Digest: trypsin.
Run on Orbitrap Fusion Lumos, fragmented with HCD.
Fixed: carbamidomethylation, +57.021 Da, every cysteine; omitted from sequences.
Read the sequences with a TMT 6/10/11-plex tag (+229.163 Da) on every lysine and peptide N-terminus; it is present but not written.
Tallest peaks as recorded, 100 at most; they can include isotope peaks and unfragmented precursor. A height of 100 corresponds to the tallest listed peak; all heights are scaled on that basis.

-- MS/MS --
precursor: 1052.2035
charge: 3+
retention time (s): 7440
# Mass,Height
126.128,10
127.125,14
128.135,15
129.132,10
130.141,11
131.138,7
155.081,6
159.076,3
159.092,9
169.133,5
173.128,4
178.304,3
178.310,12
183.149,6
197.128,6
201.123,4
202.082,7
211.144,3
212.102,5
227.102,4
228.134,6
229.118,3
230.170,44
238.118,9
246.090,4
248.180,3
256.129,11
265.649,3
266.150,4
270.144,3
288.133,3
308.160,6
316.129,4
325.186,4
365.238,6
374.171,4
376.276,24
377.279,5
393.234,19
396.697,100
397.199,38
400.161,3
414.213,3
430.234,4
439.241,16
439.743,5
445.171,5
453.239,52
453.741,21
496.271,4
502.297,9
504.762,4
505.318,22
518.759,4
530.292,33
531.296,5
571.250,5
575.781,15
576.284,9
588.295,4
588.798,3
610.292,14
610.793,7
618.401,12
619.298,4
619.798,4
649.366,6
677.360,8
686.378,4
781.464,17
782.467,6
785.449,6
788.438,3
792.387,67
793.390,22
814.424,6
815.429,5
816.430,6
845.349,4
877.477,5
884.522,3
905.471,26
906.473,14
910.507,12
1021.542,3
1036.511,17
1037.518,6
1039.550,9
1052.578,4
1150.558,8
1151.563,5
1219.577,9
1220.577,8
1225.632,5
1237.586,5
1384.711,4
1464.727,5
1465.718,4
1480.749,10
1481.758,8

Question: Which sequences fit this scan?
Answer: YHFDLMNSINPLPGTWEEYLEK, probability 99%

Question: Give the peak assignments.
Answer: 126.128 tag reporter, 127.125 tag reporter, 128.135 tag reporter, 129.132 tag reporter, 130.141 tag reporter, 131.138 tag reporter, 155.081 internal PG, 159.076 internal GT, 159.092 imm W, 173.128 internal SI-CO, 183.149 internal PL-CO, 201.123 internal SI, 202.082 internal NS, 211.144 internal PL, 212.102 internal NP, 228.134 internal IN, 229.118 internal DL, 230.170 intact tag, 238.118 internal PGT-H2O, 246.090 internal MN, 256.129 internal PGT, 265.649 b2^2, 288.133 internal TW, 316.129 internal WE, 325.186 internal INP, 365.238 a1, 376.276 y1, 377.279 y1 iso1, 393.234 b1, 396.697 b4^2, 397.199 b4^2 iso1, 400.161 internal HFD, 445.171 internal WEE, 453.239 b5^2, 453.741 b5^2 iso1, 502.297 a2, 505.318 y2, 518.759 b6^2, 530.292 b2, 531.296 b2 iso1, 571.250 internal PGTWE, 575.781 b7^2, 576.284 b7^2 iso1, 610.292 b8-H2O^2, 610.793 b8-H2O^2 iso1, 618.401 y3, 619.298 b8^2, 619.798 b8^2 iso1, 649.366 a3, 677.360 b3, 781.464 y4, 782.467 y4 iso1, 792.387 b4, 793.390 b4 iso1, 877.477 a5, 905.471 b5, 906.473 b5 iso1, 910.507 y5, 1021.542 y6-H2O, 1036.511 b6, 1037.518 b6 iso1, 1039.550 y6, 1150.558 b7, 1151.563 b7 iso1, 1219.577 b8-H2O, 1220.577 b8-H2O iso1, 1225.632 y7, 1237.586 b8, 1480.749 y10, 1481.758 y10 iso1

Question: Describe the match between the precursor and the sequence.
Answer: A theoretical m/z of 1052.2035 puts the error at 0.0 ppm.